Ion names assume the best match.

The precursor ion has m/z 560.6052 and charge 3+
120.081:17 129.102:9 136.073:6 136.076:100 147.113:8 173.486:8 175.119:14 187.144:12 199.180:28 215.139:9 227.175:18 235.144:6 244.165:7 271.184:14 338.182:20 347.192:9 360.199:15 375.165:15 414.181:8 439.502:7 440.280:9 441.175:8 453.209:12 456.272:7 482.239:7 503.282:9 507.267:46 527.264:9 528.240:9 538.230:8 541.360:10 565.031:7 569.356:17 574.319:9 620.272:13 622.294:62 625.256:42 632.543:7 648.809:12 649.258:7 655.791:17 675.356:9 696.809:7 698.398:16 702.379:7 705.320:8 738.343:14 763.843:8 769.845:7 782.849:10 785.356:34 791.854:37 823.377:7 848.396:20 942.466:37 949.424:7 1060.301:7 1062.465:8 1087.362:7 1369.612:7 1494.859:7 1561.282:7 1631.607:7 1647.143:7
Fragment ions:
  175.119 y1
  338.182 y2
  453.209 y3
  625.256 y5
  738.343 y6
  456.272 b3
  569.356 b4
  698.398 b5
  942.466 b7
  696.809 y11-H2O++
  541.360 a4
  136.076 imm(Y)
Top hit: RLWLEEDLGDDYR (99%)
PTMs: none
Theoretical neutral mass: 1678.7951 Da
Explained intensity: 32%
Backbone bonds with an ion: 8 of 12
Order not fixed by the main ion series: R1-W3, E6-D7, G9-D10

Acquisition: The material is from Chlamydomonas reinhardtii. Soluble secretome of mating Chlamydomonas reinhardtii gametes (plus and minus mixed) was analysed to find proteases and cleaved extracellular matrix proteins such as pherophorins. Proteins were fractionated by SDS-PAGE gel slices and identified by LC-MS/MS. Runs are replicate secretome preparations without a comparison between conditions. The sample: material: soluble secretome of mating gametes; extract: SDS-PAGE gel slice, tryptic digest. Proteins were subjected to digestion with trypsin. Measurements were performed with Orbitrap Fusion as the instrument.